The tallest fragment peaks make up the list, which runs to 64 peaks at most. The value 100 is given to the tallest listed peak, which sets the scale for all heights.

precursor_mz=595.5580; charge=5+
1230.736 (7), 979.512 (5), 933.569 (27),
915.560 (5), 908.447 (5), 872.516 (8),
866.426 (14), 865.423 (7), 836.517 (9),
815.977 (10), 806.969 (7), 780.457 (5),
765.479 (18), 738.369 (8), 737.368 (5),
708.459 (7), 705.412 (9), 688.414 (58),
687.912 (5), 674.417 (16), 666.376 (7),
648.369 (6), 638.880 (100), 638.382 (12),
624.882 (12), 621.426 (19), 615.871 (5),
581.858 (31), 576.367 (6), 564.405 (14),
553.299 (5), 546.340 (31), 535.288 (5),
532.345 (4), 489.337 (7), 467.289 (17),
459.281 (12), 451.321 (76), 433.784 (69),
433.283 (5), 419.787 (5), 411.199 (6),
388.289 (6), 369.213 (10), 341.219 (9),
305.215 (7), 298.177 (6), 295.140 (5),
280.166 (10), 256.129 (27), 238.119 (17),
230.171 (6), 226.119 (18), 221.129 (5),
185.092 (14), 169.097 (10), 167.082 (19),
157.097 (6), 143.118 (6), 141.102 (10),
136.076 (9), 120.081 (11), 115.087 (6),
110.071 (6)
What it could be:
1. (+304.21)-EK(+304.21)PQANVPSALPSLPAGSGLK(+304.21): high, 99%
Molecular formula: C115[13C]21H228N28[15N]6O38 | Share of listed intensity explained: 76% | Bond coverage: 15 of 20 | Protein match: Craniofacial development protein 1 (CFDP1, Q9UEE9) | Species: Homo sapiens | Precursor neutral mass: 2972.754 Da | Residues the ladder does not order: E1-K2, P3-Q4, P8-S9, P12-L14
Labelled peaks: {"638.880": "b6 2+", "451.321": "y1", "433.784": "b2 2+", "688.414": "b7 2+", "546.340": "b4 2+", "581.858": "b5 2+", "256.129": "int. PSA", "933.569": "y7", "167.082": "int. PS-H2O", "621.426": "y3", "765.479": "y5", "226.119": "int. PQ", "467.289": "y7 2+", "238.119": "int. PSA-H2O", "564.405": "y2", "185.092": "int. PS", "369.213": "int. PSAL", "141.102": "int. PA-CO", "815.977": "b10 2+", "169.097": "int. PA", "280.166": "int. LPS-H2O", "836.517": "y6", "872.516": "b11 2+", "1230.736": "y10", "708.459": "y4", "305.215": "intact tag", "806.969": "b10-H2O 2+", "411.199": "int. PQAN", "157.097": "int. PS-CO", "298.177": "int. LPS", "615.871": "y10 2+", "915.560": "y7-H2O", "780.457": "b9 2+", "553.299": "int. PSALPS"}

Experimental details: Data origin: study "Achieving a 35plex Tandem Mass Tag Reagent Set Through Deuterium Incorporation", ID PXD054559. The analysed material came from Homo sapiens. Sample conditions: material: cells. The peptides result from digestion with trypsin. Precursor fragmentation: HCD.